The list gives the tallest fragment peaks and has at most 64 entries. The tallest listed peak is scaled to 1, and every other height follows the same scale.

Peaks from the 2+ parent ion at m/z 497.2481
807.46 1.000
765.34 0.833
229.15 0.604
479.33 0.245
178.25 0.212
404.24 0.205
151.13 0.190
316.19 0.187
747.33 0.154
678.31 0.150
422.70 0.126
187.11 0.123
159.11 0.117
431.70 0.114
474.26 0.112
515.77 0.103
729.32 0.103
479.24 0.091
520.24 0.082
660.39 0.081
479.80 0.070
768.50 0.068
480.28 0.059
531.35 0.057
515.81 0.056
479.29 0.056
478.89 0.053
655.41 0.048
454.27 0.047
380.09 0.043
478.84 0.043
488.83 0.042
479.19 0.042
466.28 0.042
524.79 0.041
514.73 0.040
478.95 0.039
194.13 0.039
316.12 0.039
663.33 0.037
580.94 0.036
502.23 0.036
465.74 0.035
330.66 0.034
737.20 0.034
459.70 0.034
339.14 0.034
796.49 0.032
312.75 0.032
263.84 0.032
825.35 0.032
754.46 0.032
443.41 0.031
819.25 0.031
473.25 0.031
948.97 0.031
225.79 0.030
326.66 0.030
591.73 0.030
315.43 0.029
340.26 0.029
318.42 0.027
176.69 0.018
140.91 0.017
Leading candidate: SPFSTSASPL
Assignment confidence: high
Other contenders: none close
PTMs: none
Chemical formula: C44H68N10O16
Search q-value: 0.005
Observed mass: 992.482 Da
Assignments:
* 229.15 = y2
* 316.19 = y3
* 474.26 = y5
* 502.23 = b5-18
* 520.24 = b5
* 678.31 = b7
* 747.33 = b8-18
* 765.34 = b8
Another precursor seems to contribute: SVFESLIAK (2+), giving b2 187.11, y5 531.35, y6 660.39, b6 663.33, y7 807.46

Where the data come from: The material is from Homo sapiens. The sample: material: CD34-enriched hematopoietic progenitor cells from mobilized blood; clinical group: benign (no hematological malignancy); extract: HLA class I peptides (W6/32 immunoaffinity); method: nano-LC-MS/MS, Orbitrap Fusion Lumos, CID, positive. The samples were not digested with a protease. Precursor fragmentation: CID.